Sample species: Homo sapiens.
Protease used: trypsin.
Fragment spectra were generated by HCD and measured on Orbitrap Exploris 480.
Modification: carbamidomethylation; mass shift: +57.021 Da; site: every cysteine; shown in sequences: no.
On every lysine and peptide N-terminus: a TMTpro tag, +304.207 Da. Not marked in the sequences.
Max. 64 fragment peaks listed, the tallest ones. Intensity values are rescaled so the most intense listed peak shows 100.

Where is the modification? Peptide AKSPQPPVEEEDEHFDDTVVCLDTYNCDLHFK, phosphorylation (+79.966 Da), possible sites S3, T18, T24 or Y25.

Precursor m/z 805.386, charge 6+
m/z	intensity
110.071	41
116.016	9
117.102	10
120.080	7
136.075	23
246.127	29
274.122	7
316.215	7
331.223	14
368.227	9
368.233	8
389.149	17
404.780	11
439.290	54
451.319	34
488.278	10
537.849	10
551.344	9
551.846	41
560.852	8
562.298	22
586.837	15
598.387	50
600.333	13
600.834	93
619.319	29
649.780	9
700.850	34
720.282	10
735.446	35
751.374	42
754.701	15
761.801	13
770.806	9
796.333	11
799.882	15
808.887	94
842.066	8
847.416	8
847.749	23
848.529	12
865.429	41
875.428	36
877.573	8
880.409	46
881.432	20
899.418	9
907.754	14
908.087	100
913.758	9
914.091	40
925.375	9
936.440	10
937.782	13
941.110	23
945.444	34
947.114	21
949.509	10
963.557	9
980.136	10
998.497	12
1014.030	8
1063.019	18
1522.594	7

b5^2 at 600.834, b17^3 at 880.409 and b13^2 at 1063.019 will fit S3 but will not fit T18. Checked against b5^2 at 600.834, y10^2 at 808.887 and b17^3 at 880.409: S3 fits, no fit for T24. Ion evidence (b5^2 at 600.834, y10^2 at 808.887 and b17^3 at 880.409) fits S3, not Y25. The site of modification is S3; the peptide is AKS[+79.9663]PQPPVEEEDEHFDDTVVCLDTYNCDLHFK.

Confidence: almost certain
Explained peaks:
mz,ion
451.319,y1
598.387,y2
735.446,y3
368.227,y3^2
848.529,y4
963.557,y5
562.298,y6^2
619.319,y7^2
700.850,y8^2
751.374,y9^2
808.887,y10^2
865.429,y11^2
945.444,y12^2
404.780,b2^2
488.278,b3^2
600.834,b5^2
998.497,b12^2
1063.019,b13^2
754.701,b14^3
842.066,b16^3
880.409,b17^3
914.091,b18^3
947.114,b19^3
980.136,b20^3
799.882,y10-18^2
936.440,y12-18^2
877.573,b3-98
439.290,b3-98^2
551.846,b5-98^2
949.509,b12-98^2
1014.030,b13-98^2
246.127,int CL-28
274.122,int CL
389.149,int CLD
110.071,imm(H)
120.080,imm(F)
136.075,imm(Y)